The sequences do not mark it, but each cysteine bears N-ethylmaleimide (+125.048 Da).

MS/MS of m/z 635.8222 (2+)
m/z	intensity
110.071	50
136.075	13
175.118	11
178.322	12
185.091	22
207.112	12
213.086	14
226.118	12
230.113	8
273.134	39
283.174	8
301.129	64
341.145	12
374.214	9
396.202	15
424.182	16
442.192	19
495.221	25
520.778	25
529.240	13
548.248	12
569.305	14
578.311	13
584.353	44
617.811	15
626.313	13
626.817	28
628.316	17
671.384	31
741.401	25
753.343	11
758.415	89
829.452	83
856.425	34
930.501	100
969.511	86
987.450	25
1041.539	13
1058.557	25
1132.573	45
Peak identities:
* 175.12 = y1
* 374.21 = y3
* 584.35 = y5
* 671.38 = y6
* 758.42 = y7
* 829.45 = y8
* 930.50 = y9
* 1058.56 = y10
* 578.31 = y11++
* 213.09 = b2
* 341.15 = b3
* 442.19 = b4
* 1041.54 = y10-NH3
* 520.78 = y10-H2O++
* 569.31 = y11-H2O++
* 424.18 = b4-H2O
* 495.22 = b5-H2O
* 185.09 = a2
* 626.82 = precursor-H2O++
* 226.12 = PQ internal
* 230.11 = QT internal
Candidates, best first:
* DPQTASSPLAQR, probability 99%
PTMs: none | Formula: C52H87N17O20 | Monoisotopic mass: 1269.6313 Da | Mass error: -1.2 ppm | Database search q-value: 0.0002 | Measured neutral mass: 1269.630 Da | Residues whose order the peaks leave open: P8-L9, A10-Q11

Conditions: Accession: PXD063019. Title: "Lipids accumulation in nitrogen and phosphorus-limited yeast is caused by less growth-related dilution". The study's record names Yarrowia lipolytica and Rhodotorula toruloides. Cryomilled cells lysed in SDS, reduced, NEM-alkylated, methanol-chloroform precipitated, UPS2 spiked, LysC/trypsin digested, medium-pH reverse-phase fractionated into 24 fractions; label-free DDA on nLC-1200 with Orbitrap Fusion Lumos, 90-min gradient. Sample details: strain: IFO0880; material: cells; method: label-free data-dependent acquisition, Orbitrap Fusion Lumos. The proteins were cleaved with trypsin. How were the ions fragmented? By HCD.